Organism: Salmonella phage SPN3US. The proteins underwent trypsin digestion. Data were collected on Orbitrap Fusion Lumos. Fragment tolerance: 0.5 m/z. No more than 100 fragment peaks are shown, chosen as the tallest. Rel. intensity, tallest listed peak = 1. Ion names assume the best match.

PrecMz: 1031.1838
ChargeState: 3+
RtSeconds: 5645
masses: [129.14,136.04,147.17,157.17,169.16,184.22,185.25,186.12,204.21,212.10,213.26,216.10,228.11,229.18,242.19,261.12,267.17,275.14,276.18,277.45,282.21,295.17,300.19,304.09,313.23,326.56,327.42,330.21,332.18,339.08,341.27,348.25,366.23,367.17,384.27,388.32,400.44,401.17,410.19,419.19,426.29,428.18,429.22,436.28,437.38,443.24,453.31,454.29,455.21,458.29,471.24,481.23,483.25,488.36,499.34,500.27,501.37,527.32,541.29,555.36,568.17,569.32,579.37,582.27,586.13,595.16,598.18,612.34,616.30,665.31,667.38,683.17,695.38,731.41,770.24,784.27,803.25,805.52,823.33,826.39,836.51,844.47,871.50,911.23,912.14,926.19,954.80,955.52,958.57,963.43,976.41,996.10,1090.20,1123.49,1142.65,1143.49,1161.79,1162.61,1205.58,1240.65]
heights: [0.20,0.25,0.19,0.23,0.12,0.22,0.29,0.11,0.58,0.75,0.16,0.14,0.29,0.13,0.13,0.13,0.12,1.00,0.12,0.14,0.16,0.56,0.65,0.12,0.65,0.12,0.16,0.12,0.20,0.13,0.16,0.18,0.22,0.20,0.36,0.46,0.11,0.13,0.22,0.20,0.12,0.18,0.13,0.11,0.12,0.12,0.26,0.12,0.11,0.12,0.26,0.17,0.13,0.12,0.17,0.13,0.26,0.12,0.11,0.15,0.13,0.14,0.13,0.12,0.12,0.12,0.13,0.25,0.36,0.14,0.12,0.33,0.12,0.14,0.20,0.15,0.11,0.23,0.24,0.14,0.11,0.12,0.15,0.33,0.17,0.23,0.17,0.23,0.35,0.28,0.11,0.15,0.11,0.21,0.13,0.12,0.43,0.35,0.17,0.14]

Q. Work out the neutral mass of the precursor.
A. Neutral mass: 3090.530 Da; formula: (m/z − 1.00728) × 3.

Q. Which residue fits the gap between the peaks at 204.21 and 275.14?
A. Between the peaks lies a gap of 70.93, matching alanine (A), for which the residue mass is 71.04.

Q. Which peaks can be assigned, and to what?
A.
  147.17 y1 +K
  204.21 y2 +G
  275.14 y3 +A
  388.32 y4 +I
  501.37 y5 +I
  616.30 y6 +D
  731.41 y7 +D
  844.47 y8 +I
  958.57 y9 +N
  1142.65 y11 +IA
  996.10 y18^2
  1161.79 y21^2 +PYA
  1240.65 y23^2 +AS
  185.25 b2 +LA
  300.19 b3 +D
  612.34 b6 +PNT
  129.14 y1-H2O
  282.21 b3-H2O
  157.17 a2
  136.04 imm(Y)
  1143.49 y11+i

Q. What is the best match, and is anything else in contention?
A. LADPNTASPYASYLQYGHIANIDDIIAGK (0.99)

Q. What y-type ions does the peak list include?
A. y1, y2, y3, y4, y5, y6, y7, y8, y9, y11, y18, y21 and y23.

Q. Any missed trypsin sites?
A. It has none.

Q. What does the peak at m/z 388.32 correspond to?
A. m/z 388.32 represents y4, namely the last 4 residues (IAGK), charge 1+.